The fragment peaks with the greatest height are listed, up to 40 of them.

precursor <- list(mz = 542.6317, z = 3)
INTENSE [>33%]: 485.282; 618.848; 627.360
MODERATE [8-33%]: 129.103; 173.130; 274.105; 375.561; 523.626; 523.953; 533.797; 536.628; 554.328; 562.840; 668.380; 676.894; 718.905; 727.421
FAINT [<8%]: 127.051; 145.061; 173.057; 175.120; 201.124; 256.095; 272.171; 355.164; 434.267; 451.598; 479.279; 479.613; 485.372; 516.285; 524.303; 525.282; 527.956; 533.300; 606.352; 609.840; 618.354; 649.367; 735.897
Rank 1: GDTVETRPIAGTRPR
Chance of being right: 0.99
PTMs: none
Monoisotopic mass: 1624.8645 Da
Matched intensity: 78%
Backbone bonds with an ion: 8 of 14
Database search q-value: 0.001
Fragment matches: 175.12 = y1+ | 272.17 = y2+ | 434.27 = y8++ | 562.84 = y10++ | 627.36 = y11++ | 676.89 = y12++ | 451.60 = y12+++ | 727.42 = y13++ | 485.28 = y13+++ | 523.63 = y14+++ | 173.06 = b2+ | 274.11 = b3+ | 554.33 = y10-NH3++ | 618.35 = y11-H2O++ | 618.85 = y11-NH3++ | 668.38 = y12-NH3++ | 718.91 = y13-NH3++ | 256.10 = b3-H2O+ | 355.16 = b4-H2O+ | 145.06 = a2+ | 536.63 = p-H2O+++ | 173.13 = int(TV-CO) | 201.12 = int(TV)

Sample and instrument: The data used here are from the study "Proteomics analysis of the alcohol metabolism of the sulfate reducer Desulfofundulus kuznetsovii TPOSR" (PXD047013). Source species: Desulfofundulus sp. TPOSR. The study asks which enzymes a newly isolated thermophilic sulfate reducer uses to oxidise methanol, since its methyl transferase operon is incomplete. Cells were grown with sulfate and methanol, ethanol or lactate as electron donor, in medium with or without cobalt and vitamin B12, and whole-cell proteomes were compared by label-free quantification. Conditions of this sample: strain: TPOSR (DSM 110707); genome: GCF_011393055.1; material: cells; time: mid-exponential phase. The peptides come from proteins digested with trypsin. Data were collected with HCD fragmentation on Orbitrap Exploris 480.